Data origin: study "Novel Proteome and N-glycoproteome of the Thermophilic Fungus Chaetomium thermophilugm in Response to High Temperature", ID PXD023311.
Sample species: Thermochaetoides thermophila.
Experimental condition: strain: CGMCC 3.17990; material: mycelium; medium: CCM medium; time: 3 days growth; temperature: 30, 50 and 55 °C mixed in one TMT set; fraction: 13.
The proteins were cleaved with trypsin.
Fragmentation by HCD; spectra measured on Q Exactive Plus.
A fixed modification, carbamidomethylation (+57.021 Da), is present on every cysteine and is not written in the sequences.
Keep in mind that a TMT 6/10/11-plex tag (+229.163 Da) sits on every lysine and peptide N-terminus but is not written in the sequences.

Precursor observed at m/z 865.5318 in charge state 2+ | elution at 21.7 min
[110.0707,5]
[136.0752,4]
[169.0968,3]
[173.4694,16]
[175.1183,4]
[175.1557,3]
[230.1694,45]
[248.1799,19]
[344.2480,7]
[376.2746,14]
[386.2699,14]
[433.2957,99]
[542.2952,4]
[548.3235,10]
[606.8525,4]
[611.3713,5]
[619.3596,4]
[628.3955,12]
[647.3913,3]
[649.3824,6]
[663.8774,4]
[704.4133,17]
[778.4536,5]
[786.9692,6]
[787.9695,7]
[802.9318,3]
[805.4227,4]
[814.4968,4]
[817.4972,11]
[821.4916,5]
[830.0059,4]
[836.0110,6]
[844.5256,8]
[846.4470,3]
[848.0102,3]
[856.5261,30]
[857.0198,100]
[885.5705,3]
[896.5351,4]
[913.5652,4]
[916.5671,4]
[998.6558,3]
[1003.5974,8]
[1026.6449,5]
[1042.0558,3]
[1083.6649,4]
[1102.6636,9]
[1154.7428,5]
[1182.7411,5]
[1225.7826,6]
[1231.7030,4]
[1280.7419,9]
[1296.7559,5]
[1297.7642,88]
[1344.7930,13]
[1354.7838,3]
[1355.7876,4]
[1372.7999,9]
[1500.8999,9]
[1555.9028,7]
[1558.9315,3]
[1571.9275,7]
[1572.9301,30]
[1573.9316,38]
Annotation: 230.1694 (intact tag), 376.2746 (y(1)), 386.2699 (b(1)), 433.2957 (y(2)), 548.3235 (y(3)), 611.3713 (b(3)-NH3), 628.3955 (b(3)), 647.3913 (y(4)), 649.3824 (b(10) 2+), 704.4133 (y(5)), 814.4968 (b(5)), 817.4972 (y(6)), 856.5261 (parent-H2O 2+), 857.0198 (parent-NH3 2+), 885.5705 (a(6)), 896.5351 (b(6)-NH3), 913.5652 (b(6)), 916.5671 (y(7)), 998.6558 (a(7)), 1003.5974 (y(8)), 1026.6449 (b(7)), 1083.6649 (b(8)), 1102.6636 (y(9)), 1154.7428 (a(9)), 1182.7411 (b(9)), 1231.7030 (y(10)), 1280.7419 (b(10)-NH3), 1297.7642 (b(10)), 1344.7930 (y(11)), 1354.7838 (b(11)), 1355.7876 (b(11) iso1)
Interpretation: RIEVSVLGVDGK
Reliability: 0.99
Mods: only the fixed ones
Calculated monoisotopic mass: 1729.0504 Da
Precursor error: -0.8 ppm
Share of listed intensity explained: 69%
Bonds covered: 11 of 11
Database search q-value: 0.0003
From protein: Hydrolase-like protein (CTHT_0049390, G0SB94)
Measured neutral mass: 1729.049 Da
Residues the ladder does not order: none